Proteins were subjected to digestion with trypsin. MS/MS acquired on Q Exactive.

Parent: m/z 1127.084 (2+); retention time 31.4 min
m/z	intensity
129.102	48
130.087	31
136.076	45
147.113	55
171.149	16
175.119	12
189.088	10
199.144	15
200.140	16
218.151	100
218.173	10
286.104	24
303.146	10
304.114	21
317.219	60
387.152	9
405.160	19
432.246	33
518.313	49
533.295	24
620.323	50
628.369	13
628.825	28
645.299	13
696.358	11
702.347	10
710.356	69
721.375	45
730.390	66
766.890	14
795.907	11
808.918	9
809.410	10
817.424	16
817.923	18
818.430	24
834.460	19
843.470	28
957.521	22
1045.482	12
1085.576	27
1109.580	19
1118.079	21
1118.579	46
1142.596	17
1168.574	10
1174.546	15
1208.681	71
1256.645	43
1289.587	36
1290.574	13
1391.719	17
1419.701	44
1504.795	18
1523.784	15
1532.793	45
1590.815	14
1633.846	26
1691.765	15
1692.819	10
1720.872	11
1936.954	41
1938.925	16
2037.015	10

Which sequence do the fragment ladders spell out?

The 2+ precursor ion, m/z 1127.084, has neutral mass 2252.153 Da.

Starting from water plus a proton (19.018), the y series reads from the C-terminus:
y1 147.113: +128.095 = K
y2 218.151: +71.038 = A
y3 317.219: +99.068 = V
y4 432.246: +115.027 = D
y5 533.295: +101.049 = T
y6 620.323: +87.028 = S
y7 721.375: +101.052 = T
y8 834.460: +113.085 = L/I
y? 1168.574: +334.114 = a gap that this step does not resolve
Beyond the last y ion, up to the whole peptide (MH+): 1084.59 = a gap that this step does not resolve

b series, reading in from the N-terminus, initial value a proton (1.007):
b2 199.144: +198.137 = tentatively V + V
b4 518.313: +319.169 = a mass that would fit R + Y
b6 730.390: +212.077 = a mass that would fit D + P
b7 843.470: +113.080 = L/I
b8 957.521: +114.051 = N
b9 1085.576: +128.055 = Q
b10 1142.596: +57.020 = G
b11 1256.645: +114.049 = N
b12 1419.701: +163.056 = Y
b13 1532.793: +113.092 = L/I
b14 1633.846: +101.053 = T
b15 1720.872: +87.026 = S
b17 1936.954: +216.082 = a mass that would fit D + T, or E + S
Step from the last b ion to MH+ less water: 298.20 = a gap that this step does not resolve

Reading, N- to C-terminus: [gap 198.137][gap 319.169][gap 212.077]LNQGNYLTSTDVAK (unresolved stretches are given as masses). Any L could be I.

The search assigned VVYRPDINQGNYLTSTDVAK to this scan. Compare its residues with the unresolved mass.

VV weighs 198.137, for the gap of 198.137.
YR weighs 319.164, for the gap of 319.169.
PD weighs 212.080, for the gap of 212.077.
Its calculated mass is 2252.144 Da, and the precursor gives 2252.153.

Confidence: 99%
Fragment assignments:
* 218.15 = y2
* 710.36 = b12^2
* 730.39 = b6
* 317.22 = y3
* 147.11 = y1
* 620.32 = y6
* 518.31 = b4
* 129.10 = y1-H2O
* 1118.58 = p-NH3^2
* 136.08 = imm(Y)
* 721.38 = y7
* 1532.79 = b13
* 1419.70 = b12
* 1256.65 = b11
* 1936.95 = b17
* 432.25 = y4
* 130.09 = y1-NH3
* 843.47 = b7
* 628.83 = b11^2
* 1085.58 = b9
* 1633.85 = b14
* 286.10 = internal-STD-H2O
* 818.43 = b14^2 M+2
* 533.30 = y5
* 957.52 = b8
* 1118.08 = p-H2O^2
* 304.11 = internal-STD
* 834.46 = y8
* 405.16 = internal-TSTD
* 1504.80 = a13
* 817.92 = b14^2 M+1
* 1142.60 = b10
* 1391.72 = a12
* 817.42 = b14^2
* 200.14 = y2-H2O
* 171.15 = a2
* 1523.78 = y14
* 199.14 = b2
* 766.89 = b13^2
* 1720.87 = b15
* 2037.02 = y18-H2O
* 1168.57 = y11
* 189.09 = internal-TS
* 808.92 = b14-NH3^2